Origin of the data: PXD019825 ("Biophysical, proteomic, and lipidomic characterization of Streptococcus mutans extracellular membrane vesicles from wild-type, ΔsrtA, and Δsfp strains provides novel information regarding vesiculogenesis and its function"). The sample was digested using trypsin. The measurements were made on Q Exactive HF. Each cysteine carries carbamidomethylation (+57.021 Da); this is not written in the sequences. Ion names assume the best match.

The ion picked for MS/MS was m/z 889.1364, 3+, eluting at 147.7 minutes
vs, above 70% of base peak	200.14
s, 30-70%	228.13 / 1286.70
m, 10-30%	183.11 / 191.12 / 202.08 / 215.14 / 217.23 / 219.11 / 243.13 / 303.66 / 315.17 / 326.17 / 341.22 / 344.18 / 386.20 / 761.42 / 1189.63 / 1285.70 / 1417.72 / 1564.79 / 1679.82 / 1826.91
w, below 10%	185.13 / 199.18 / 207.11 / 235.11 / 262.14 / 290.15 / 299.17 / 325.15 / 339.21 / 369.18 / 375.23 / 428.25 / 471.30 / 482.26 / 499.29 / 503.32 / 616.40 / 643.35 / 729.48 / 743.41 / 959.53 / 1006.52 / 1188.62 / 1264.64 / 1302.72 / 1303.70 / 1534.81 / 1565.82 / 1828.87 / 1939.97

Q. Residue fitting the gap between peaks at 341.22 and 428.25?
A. The separation is 87.03, consistent with serine (S) at residue mass 87.03.

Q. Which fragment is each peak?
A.
* 262.14 = y2
* 375.23 = y3
* 503.32 = y4
* 616.40 = y5
* 729.48 = y6
* 959.53 = y8
* 1189.63 = y10
* 1302.72 = y11
* 1417.72 = y12
* 1564.79 = y13
* 1679.82 = y14
* 1826.91 = y15
* 1939.97 = y16
* 228.13 = b2
* 341.22 = b3
* 428.25 = b4
* 1285.70 = y11-NH3
* 643.35 = y11-NH3 2+
* 200.14 = a2
* 185.13 = LA internal
* 202.08 = SN internal
* 215.14 = LT internal
* 299.17 = NLA internal
* 315.17 = LSN internal
* 326.17 = LTE-H2O internal
* 344.18 = LTE internal
* 386.20 = SNLA internal

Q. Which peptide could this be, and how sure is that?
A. NILSNLAIFDFDLTEDDILKLDK, high, 99%

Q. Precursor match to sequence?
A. The m/z should be 889.1372 in theory, so the error is -0.9 ppm.

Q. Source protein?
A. Aldo/keto reductase (IGS65_003940, A0AAX1K4Q6), residues 243 to 265.

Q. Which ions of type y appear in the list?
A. y2, y3, y4, y5, y6, y8, y10, y11, y12, y13, y14, y15 and y16.